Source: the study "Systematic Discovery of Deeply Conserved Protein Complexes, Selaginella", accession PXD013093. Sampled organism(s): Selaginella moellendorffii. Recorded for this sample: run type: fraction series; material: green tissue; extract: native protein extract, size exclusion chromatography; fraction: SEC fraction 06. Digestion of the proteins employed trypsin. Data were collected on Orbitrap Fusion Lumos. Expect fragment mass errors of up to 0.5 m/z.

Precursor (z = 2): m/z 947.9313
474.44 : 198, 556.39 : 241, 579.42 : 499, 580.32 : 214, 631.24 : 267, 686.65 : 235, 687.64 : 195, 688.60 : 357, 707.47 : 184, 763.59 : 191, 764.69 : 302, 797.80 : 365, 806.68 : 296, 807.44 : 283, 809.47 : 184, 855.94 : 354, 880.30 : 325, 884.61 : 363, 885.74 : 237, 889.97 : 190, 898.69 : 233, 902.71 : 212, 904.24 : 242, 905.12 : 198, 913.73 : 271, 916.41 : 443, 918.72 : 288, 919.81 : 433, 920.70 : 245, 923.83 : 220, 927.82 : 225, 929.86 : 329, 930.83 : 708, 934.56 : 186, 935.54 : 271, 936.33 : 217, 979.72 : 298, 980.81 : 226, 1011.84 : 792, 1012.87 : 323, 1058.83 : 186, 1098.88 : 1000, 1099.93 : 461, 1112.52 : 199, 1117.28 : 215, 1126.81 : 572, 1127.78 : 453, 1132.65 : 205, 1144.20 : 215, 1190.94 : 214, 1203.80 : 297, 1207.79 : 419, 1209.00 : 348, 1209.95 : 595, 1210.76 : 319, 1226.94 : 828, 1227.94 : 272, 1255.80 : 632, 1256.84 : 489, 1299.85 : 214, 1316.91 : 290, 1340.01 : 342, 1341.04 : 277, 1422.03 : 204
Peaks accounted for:
m/z 579.42: y5
m/z 763.59: y7
m/z 979.72: y9
m/z 1126.81: y10
m/z 1255.80: y11
m/z 916.41: b7
m/z 1132.65: b9
m/z 1203.80: b10
m/z 1316.91: b11
m/z 898.69: b7-18
m/z 580.32: y5 iso1
m/z 980.81: y9 iso1
m/z 1127.78: y10 iso1
m/z 1256.84: y11 iso1
Hits:
  YDM[+15.9949]TLEFSEAIFGAER	probable
Mods: oxidation on M3
Elemental formula: C84H123N19O29S
Precursor error: +1.4 ppm
Intensity explained: 24%
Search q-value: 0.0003
Protein match: J domain-containing protein (SELMODRAFT_104568, D8RYK6)
Residues: 178-193
Organism: Selaginella moellendorffii
Neutral mass: 1893.848 Da